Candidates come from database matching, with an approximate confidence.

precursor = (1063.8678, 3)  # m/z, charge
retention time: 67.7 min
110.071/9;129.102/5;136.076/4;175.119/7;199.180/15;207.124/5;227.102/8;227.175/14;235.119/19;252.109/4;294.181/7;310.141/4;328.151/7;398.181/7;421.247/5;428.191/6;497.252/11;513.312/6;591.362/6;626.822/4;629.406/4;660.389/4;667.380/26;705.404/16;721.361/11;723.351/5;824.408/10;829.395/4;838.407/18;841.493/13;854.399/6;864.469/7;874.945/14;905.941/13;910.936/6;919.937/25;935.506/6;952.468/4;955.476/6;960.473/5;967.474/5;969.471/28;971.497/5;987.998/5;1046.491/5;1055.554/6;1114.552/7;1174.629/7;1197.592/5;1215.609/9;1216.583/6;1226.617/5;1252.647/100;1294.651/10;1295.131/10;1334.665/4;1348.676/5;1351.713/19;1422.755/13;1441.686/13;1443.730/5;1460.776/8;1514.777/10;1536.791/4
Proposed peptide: [Acetyl]-TTTQKHDLFTPEPHYVPGYAGFFPQLR
Est. probability: 99%
Modified residues: acetylation on the N-terminus
Calculated mass: 3188.5720 Da
Precursor mass error: +3.0 ppm
Source protein: Ciliary microtubule inner protein 2A (CIMIP2A, Q6J272)
Position in protein: 2-28
Species: Homo sapiens
Neutral mass: 3188.582 Da
Residues the ladder does not order: T1-K5, H6-D7, P11-E12, P13-H14, P17-Y19, G21-F22, P24-L26
Ions assigned: y11 = 1252.647 | b16^2+ = 969.471 | b15^2+ = 919.937 | internal PH = 235.119 | y12 = 1351.713 | b14^2+ = 838.407 | y15^2+ = 874.945 | b12 = 1441.686 | b12^2+ = 721.361 | internal PHYV = 497.252 | y13 = 1514.777 | y22^2+ = 1294.651 | H immonium = 110.071 | b10 = 1215.609 | b2-H2O = 227.102 | b3-H2O = 328.151 | y1 = 175.119 | b9 = 1114.552 | y7 = 864.469 | internal PHY = 398.181 | b7 = 854.399 | y8 = 935.506 | y4 = 513.312 | b15-H2O^2+ = 910.936 | internal PH-CO = 207.124 | b8 = 967.474 | b10-H2O = 1197.592 | b16-H2O^2+ = 960.473 | y17^2+ = 987.998 | y11^2+ = 626.822 | Y immonium = 136.076 | y5 = 660.389 | b14-H2O^2+ = 829.395

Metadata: Biological source: Homo sapiens. The proteins were cleaved with trypsin. The method of fragmentation was HCD.